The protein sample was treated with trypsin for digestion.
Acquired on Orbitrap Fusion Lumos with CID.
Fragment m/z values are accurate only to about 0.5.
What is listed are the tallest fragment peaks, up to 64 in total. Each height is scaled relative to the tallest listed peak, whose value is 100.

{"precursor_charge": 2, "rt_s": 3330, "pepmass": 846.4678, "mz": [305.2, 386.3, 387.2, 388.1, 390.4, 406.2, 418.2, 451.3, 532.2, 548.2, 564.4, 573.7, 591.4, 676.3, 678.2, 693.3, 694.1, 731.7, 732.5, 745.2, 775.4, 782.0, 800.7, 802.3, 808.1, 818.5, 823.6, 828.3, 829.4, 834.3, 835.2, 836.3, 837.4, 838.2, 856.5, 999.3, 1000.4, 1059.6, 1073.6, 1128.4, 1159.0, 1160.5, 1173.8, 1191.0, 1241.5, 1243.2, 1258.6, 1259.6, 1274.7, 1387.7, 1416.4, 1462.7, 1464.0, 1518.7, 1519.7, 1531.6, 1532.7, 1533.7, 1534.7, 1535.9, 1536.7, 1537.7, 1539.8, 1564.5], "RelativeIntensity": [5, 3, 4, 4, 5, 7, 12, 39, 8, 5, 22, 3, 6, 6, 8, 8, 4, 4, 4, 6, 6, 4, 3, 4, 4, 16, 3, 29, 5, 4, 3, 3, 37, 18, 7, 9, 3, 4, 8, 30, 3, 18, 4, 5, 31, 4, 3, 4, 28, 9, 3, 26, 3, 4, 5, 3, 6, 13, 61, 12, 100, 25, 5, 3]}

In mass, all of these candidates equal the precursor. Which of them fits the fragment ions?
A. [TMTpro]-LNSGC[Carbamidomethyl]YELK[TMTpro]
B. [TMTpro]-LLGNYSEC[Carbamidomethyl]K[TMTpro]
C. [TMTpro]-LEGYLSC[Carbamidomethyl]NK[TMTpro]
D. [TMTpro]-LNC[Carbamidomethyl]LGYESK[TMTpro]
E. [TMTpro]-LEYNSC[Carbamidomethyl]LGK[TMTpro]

It is A, [TMTpro]-LNSGC[Carbamidomethyl]YELK[TMTpro].

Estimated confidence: confident
Marked peaks:
451.3	y1 +K[TMTpro]
564.4	y2 +L
693.3	y3 +E
856.5	y4 +Y
1073.6	y6 +GC[Carbamidomethyl]
1160.5	y7 +S
1274.7	y8 +N
418.2	b1 +[TMTpro]-L
532.2	b2 +N
999.3	b6
1128.4	b7 +E
1241.5	b8 +L
818.5	b5-H2O
390.4	a1
591.4	a3
837.4	precursor-H2O²⁺
1000.4	b6 iso1